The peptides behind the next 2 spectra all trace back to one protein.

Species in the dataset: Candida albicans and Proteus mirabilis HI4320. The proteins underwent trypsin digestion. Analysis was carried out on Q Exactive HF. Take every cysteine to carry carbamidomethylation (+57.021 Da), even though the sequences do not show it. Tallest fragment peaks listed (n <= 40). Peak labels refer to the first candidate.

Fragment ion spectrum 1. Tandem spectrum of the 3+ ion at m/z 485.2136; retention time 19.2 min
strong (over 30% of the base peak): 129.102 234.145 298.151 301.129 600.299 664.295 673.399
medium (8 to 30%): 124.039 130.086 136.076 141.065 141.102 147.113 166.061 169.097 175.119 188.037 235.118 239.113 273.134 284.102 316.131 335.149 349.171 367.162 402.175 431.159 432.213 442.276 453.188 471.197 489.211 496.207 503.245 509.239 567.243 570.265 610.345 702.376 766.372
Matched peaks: 129.102 y1-H2O, 130.086 y1-NH3, 136.076 Y immonium, 141.102 int PA-CO, 147.113 y1, 169.097 int PA, 234.145 y2, 239.113 int HT, 273.134 a2, 301.129 b2, 316.131 int PAM(ox), 349.171 y3, 402.175 b3, 431.159 int DPAM(ox), 471.197 b4-H2O, 489.211 b4, 496.207 y4, 503.245 y5-CH4SO, 567.243 y5, 570.265 b5-H2O, 600.299 y6-CH4SO, 664.295 y6
Best candidate: YHTSVSDPAM(ox)DSK [0.99]

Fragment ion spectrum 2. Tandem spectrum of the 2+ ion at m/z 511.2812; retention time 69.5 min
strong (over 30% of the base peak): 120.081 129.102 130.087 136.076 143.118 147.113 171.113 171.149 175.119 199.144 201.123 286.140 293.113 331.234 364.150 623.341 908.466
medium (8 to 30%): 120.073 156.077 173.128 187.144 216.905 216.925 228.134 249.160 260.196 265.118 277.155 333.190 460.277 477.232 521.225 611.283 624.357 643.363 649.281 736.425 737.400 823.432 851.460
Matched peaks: 129.102 y1-H2O, 130.087 y1-NH3, 136.076 Y immonium, 143.118 a2, 147.113 y1, 171.113 b2, 249.160 int IY-CO, 260.196 y2, 265.118 int YE-CO, 277.155 int IY, 286.140 b3, 293.113 int YE, 331.234 y3, 364.150 int YEA, 460.277 y4, 477.232 int IYEA, 521.225 int DIYE, 623.341 y5, 736.425 y6, 908.466 y8
Best candidate: LGDIYEALK [0.99]

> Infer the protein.
2-oxoglutarate dehydrogenase E1 component (sucA, B4ESQ9, Proteus mirabilis).

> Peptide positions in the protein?
YHTSVSDPAMDSK (75-87), LGDIYEALK (152-160).

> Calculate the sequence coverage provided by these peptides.
The covered part amounts to 22 of 934 residues (2%).